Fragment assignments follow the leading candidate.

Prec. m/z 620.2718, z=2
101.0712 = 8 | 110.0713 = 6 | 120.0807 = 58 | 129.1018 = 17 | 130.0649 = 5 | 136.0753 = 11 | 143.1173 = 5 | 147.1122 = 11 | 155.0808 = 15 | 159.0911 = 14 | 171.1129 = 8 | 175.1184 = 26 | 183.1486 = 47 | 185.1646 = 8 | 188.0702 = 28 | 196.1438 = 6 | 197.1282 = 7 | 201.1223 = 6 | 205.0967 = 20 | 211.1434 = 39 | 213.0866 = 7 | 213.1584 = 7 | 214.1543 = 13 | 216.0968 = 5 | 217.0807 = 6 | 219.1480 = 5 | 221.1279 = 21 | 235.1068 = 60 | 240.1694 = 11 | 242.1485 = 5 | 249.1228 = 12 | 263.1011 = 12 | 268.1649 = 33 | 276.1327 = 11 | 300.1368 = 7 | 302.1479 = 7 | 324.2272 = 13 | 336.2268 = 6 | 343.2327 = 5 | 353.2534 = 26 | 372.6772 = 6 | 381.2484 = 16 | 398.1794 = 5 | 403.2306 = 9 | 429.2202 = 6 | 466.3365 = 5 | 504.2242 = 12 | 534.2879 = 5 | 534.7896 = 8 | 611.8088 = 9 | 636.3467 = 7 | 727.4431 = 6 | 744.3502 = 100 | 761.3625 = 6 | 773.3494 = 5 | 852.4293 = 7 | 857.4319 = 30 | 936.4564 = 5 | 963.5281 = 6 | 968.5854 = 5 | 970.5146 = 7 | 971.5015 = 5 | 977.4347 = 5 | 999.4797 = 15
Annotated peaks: 120.0807 -> imm(F), 159.0911 -> imm(W), 205.0967 -> y1, 235.1068 -> a2, 263.1011 -> b2, 276.1327 -> y2, 300.1368 -> int(PMA), 504.2242 -> y4, 761.3625 -> y6, 977.4347 -> y8
Sequence: DFTDEKPMAW - 75%
Precursor neutral mass: 1238.529 Da

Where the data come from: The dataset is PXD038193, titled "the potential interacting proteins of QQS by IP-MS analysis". The material is from Arabidopsis thaliana. Recorded for this sample: material: anthers; time: flower stage 12-15; genotype: QQS overexpression (35S:QQS-GFP); extract: anti-GFP immunoprecipitation. Cleaved with trypsin. Tandem mass spectra were obtained on LTQ by means of HCD fragmentation.